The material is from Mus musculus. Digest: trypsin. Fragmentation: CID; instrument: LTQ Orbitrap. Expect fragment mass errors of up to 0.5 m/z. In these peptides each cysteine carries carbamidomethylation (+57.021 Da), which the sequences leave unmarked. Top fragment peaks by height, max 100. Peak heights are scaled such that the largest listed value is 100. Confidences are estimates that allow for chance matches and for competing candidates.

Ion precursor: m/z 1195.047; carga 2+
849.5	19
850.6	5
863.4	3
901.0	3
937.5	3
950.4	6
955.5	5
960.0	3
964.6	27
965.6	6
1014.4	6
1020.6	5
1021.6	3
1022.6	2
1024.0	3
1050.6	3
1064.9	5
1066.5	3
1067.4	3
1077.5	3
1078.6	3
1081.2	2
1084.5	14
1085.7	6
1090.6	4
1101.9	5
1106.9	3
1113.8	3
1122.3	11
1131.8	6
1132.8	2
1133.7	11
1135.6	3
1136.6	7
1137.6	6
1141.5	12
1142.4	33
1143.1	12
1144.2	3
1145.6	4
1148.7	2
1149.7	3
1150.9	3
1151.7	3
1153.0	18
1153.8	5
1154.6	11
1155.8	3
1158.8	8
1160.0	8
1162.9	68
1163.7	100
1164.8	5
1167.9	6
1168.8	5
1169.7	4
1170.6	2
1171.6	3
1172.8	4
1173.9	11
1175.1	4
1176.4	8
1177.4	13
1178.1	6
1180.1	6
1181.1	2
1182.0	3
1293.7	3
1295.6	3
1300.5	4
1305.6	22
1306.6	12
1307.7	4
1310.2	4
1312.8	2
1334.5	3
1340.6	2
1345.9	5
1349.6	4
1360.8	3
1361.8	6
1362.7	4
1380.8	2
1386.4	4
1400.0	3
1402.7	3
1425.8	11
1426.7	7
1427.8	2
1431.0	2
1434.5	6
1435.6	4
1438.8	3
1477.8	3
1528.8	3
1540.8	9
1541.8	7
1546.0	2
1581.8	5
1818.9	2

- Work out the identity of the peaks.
  955.5	y8
1084.5	y9
1425.8	y12
1540.8	y13
1818.9	y15
849.5	b7
1077.5	b9
1305.6	b11
1581.8	b13
1122.3	b19^2+
937.5	y8-18
1066.5	y9-18
964.6	b8 or b16^2+
850.6	b7 isotope
1085.7	y9 isotope
1306.6	b11 isotope
1426.7	y12 isotope
1541.8	y13 isotope

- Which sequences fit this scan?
  VRGEEYDDLLDEFM[+15.9949]QAVTDK [99%]

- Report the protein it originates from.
  NADP-dependent malic enzyme, mitochondrial (Me3, Q8BMF3), residues 251 to 270.

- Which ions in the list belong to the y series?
  y8, y9, y12, y13 and y15.

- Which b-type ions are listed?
  b7, b9, b11, b13 and b19.